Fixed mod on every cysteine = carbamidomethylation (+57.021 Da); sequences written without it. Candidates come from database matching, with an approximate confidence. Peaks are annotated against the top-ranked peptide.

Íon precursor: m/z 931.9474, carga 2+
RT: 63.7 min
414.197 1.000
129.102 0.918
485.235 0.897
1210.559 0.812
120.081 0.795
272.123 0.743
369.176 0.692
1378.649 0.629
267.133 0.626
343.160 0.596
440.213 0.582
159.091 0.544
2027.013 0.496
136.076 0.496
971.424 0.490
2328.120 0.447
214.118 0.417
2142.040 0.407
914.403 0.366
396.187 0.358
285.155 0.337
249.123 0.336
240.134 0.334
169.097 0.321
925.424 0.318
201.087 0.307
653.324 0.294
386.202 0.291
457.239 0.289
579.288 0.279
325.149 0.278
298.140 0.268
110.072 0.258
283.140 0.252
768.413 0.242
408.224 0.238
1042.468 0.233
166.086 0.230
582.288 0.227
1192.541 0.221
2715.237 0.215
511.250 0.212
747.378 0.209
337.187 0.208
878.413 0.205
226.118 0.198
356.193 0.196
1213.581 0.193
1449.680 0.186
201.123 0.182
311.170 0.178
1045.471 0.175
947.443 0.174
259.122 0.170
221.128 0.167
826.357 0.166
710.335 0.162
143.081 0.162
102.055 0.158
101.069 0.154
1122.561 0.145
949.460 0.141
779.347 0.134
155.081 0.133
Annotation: 102.055 is imm. E, 120.081 is imm. F, 143.081 is internal-AA, 155.081 is internal-GP, 166.086 is y1+, 169.097 is internal-AP, 201.087 is b2+, 214.118 is internal-AAA, 226.118 is internal-AGP, 240.134 is internal-AAP, 249.123 is y2-H2O+, 267.133 is y2+, 272.123 is b3+, 283.140 is internal-PGQ, 285.155 is internal-AAAA, 311.170 is internal-AAAP, 325.149 is b4-H2O+, 337.187 is internal-APAP, 343.160 is b4+, 386.202 is a5+, 396.187 is b5-H2O+, 408.224 is internal-PAPAA, 414.197 is b5+, 457.239 is a6+, 485.235 is b6+, 582.288 is b7+, 653.324 is b8+, 914.403 is y8+, 971.424 is y9+, 1042.468 is y10+, 1192.541 is y12-H2O+, 1210.559 is y12+, 1378.649 is y14+, 1449.680 is b17+
Peptide: AEAAAAPAPAAGPGQMSFTF (highly likely)
Calculated monoisotopic mass: 1861.8669 Da
Matched intensity: 59%
Backbone bonds with an ion: 13 of 19
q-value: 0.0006
Precursor neutral mass: 1861.880 Da

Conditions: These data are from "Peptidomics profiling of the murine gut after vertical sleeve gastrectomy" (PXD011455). The specimen is from Mus musculus. Tissue homogenised in 6M guanidine HCl, proteins precipitated with 80% acetonitrile, HLB micro-elution SPE, reduction and alkylation; nano and normal flow LC-MS/MS on Ultimate 3000 with Q Exactive Plus, data-dependent acquisition, intact peptide search. Recorded for this sample: extract: 80% acetonitrile supernatant, HLB solid phase extraction, reduced and alkylated peptides. There was no protease digestion in this experiment.